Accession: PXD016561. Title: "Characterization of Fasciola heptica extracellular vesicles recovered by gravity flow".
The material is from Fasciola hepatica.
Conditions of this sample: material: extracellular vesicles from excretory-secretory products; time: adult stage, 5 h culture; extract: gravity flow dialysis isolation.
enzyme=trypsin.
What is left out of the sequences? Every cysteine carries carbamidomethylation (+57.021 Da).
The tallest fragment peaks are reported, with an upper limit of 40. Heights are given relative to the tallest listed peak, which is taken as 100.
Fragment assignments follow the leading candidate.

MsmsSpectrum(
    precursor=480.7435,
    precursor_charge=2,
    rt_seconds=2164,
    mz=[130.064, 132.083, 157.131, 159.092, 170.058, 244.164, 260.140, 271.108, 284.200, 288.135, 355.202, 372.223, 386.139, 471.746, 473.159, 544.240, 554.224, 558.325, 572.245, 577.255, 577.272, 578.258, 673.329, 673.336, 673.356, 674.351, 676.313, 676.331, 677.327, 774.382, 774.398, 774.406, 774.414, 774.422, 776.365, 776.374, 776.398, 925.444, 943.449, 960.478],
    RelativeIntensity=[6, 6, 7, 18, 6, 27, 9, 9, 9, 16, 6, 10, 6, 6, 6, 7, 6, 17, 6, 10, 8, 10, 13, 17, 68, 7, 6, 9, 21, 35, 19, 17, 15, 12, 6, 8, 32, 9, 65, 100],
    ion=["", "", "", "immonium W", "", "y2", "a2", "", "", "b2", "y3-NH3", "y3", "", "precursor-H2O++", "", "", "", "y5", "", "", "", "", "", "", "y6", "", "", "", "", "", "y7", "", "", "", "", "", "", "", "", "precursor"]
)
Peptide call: WTDSVQPK
Confidence: 0.99
Not ruled out: none close
Molecular formula: C43H65N11O14
Precursor mass error: +1.2 ppm
Matched intensity: 44%
Backbone bonds with an ion: 5 of 7
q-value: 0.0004
Protein: BRO1 domain and CAAX motif containing (D915_006907, A0A4E0R3D7)
Residues: 93-100
Species: Fasciola hepatica